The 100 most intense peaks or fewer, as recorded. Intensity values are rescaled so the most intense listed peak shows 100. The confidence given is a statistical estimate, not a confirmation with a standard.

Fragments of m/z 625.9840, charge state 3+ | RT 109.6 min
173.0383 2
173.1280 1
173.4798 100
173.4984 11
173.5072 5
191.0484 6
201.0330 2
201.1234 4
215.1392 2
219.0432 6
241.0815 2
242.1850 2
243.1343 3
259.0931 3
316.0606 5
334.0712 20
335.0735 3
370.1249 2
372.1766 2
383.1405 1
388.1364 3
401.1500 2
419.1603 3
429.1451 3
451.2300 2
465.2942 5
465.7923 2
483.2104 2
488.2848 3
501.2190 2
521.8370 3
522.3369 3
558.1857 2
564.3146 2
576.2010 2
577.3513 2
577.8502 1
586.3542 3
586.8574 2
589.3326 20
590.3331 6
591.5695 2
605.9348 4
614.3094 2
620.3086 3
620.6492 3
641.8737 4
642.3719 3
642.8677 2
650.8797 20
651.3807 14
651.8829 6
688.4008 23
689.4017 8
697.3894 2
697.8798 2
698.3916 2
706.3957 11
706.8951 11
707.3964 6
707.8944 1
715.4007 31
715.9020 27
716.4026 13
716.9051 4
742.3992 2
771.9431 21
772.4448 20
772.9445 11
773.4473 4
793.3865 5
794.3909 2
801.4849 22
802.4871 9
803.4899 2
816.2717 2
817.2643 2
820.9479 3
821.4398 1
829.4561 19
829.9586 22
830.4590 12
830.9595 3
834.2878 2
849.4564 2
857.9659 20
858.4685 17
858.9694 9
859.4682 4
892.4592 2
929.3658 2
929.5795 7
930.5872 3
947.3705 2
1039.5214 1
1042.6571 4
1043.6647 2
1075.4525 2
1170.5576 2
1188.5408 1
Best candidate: C(cm)GDLEEELKIVTNNLK
Estimated confidence: 0.99
Also possible: none close
Formula: C79H134N20O30S
Monoisotopic mass: 1874.9295 Da
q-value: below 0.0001
From protein: Tropomyosin 2 (TPM2, A0A8D0X948)
Protein positions: 265-280
Species: Sus scrofa
Order not shown by the fragments: N13-K16
Annotated peaks:
173.1280 → internal VT-CO
191.0484 → a2
201.0330 → b2-H2O
201.1234 → internal VT
215.1392 → internal LE-CO
219.0432 → b2
241.0815 → internal EE-H2O
242.1850 → y2-H2O
243.1343 → internal LE
259.0931 → internal EE
316.0606 → b3-H2O
334.0712 → b3
335.0735 → b3 13C
370.1249 → internal EEE-H2O
372.1766 → internal LEE
388.1364 → internal EEE
429.1451 → b4-H2O
465.2942 → y8++
465.7923 → y8++ 13C
488.2848 → y4
501.2190 → internal LEEE
521.8370 → y9++
522.3369 → y9++ 13C
558.1857 → b5-H2O
576.2010 → b5
577.3513 → y10-H2O++
577.8502 → y10-H2O++ 13C
586.3542 → y10++
586.8574 → y10++ 13C
589.3326 → y5
590.3331 → y5 13C
620.3086 → parent-NH3+++
641.8737 → y11-H2O++
642.3719 → y11-H2O++ 13C
642.8677 → y11-H2O++ 13C2
650.8797 → y11++
651.3807 → y11++ 13C
651.8829 → y11++ 13C2
688.4008 → y6
689.4017 → y6 13C
706.3957 → y12-H2O++
706.8951 → y12-H2O++ 13C
707.3964 → y12-H2O++ 13C2
707.8944 → y12-H2O++ 13C3
715.4007 → y12++
715.9020 → y12++ 13C
716.4026 → y12++ 13C2
716.9051 → y12++ 13C3
771.9431 → y13++
772.4448 → y13++ 13C
772.9445 → y13++ 13C2
773.4473 → y13++ 13C3
801.4849 → y7
802.4871 → y7 13C
803.4899 → y7 13C2
816.2717 → b7-H2O
820.9479 → y14-NH3++
829.4561 → y14++
829.9586 → y14++ 13C
830.4590 → y14++ 13C2
830.9595 → y14++ 13C3
834.2878 → b7
849.4564 → y15-NH3++
857.9659 → y15++
858.4685 → y15++ 13C
858.9694 → y15++ 13C2
859.4682 → y15++ 13C3
929.3658 → b8-H2O
929.5795 → y8
930.5872 → y8 13C
947.3705 → b8
1042.6571 → y9
1043.6647 → y9 13C
1188.5408 → b10

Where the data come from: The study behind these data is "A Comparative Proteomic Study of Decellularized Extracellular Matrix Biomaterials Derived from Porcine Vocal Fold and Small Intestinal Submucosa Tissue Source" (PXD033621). Sample origin: Sus scrofa. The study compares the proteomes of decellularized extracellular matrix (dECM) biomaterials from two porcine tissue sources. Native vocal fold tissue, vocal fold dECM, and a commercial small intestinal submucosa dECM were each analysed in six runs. Sample conditions: material: vocal fold; treatment: native (not decellularized). Digestion of the proteins employed trypsin. Instrument: Orbitrap Fusion.